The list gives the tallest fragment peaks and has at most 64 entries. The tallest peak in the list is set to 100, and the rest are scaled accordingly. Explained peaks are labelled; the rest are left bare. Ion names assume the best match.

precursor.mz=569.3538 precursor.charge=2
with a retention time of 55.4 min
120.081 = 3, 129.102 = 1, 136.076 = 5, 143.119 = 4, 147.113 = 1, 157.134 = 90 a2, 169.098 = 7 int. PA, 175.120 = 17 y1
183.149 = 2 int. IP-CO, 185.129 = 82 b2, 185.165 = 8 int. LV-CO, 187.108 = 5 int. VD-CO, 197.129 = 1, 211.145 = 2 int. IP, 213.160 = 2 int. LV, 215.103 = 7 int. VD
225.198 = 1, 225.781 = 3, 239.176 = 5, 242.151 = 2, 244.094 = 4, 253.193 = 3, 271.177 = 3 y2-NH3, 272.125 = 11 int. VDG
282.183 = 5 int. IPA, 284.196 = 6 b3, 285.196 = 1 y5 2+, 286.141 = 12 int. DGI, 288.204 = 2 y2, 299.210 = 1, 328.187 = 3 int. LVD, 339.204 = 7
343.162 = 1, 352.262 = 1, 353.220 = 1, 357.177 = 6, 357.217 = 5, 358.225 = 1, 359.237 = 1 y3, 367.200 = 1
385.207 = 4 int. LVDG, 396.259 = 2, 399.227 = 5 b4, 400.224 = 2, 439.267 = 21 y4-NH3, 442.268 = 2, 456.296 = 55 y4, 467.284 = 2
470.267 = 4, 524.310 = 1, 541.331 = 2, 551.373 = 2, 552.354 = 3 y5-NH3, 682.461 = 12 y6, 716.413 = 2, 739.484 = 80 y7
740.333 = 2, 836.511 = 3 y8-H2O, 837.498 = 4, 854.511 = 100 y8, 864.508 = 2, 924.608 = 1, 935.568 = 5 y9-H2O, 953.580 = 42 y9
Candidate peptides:
- ALVDGIIPAIR [99%]
Chemical formula: C52H92N14O14
Precursor mass error: +1.1 ppm
Explained intensity: 87%
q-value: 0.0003
Neutral mass: 1136.693 Da
Order not fixed by the main ion series: A1-L2

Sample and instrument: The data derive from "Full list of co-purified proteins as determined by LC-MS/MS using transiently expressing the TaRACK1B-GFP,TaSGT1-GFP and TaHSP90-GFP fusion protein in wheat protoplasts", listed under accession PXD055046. This one is from Triticum aestivum. GFP-tagged wheat proteins TaRACK1B, TaSGT1 and TaHSP90 were transiently expressed in wheat protoplasts and immunoprecipitated to identify their co-purifying interacting proteins by LC-MS/MS. Each run holds the pull-down of one bait protein. Conditions of this sample: material: protoplasts; genotype: transient expression of TaSGT1-GFP; treatment: bait TaSGT1-GFP; time: 16 h after transfection; extract: immunoprecipitation eluate. Cleavage enzyme: trypsin. Fragmentation: HCD.